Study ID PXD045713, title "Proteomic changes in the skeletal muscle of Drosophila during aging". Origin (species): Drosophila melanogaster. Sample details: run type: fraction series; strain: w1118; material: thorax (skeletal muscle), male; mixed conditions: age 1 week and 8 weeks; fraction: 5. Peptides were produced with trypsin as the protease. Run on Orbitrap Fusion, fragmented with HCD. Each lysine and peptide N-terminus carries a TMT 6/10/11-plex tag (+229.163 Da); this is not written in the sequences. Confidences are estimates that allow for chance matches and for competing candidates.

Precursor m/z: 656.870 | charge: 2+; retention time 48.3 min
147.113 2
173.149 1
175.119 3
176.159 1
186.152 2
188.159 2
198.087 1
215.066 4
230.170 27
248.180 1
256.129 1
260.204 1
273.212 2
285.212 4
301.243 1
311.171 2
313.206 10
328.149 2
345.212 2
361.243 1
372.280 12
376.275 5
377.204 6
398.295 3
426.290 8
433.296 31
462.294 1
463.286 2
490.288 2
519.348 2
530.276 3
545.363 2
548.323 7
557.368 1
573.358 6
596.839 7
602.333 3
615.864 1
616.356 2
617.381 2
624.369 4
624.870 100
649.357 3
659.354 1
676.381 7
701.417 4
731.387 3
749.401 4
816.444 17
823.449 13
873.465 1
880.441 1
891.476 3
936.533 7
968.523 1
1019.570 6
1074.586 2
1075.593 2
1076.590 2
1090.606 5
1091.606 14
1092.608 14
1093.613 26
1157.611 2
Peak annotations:
376.275 y1 +K
433.296 y2 +G
548.323 y3 +D
676.381 y4 +Q
823.449 y5 +F
936.533 y6 +I
377.204 b1 +M(ox)
490.288 b2 +I
880.441 b5 +FQD
659.354 y4-17
426.290 b2-64
573.358 b3-64
701.417 b4-64
816.444 b5-64
873.465 b6-64
462.294 a2
624.870 parent-64^2+
230.170 intact tag
Potential peptides:
1. M(ox)IFQDGK - 99%
Modified residues: oxidation on M1
Elemental formula: C53[13C]8H99N11[15N]2O16S
Intensity explained: 58%
Backbone bonds with an ion: 6 of 6
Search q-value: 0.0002
Source protein: Larval serum protein 1 beta chain (Lsp1beta, P11996)
Residues: 545-551
Observed mass: 1311.725 Da
Residues whose order the peaks leave open: none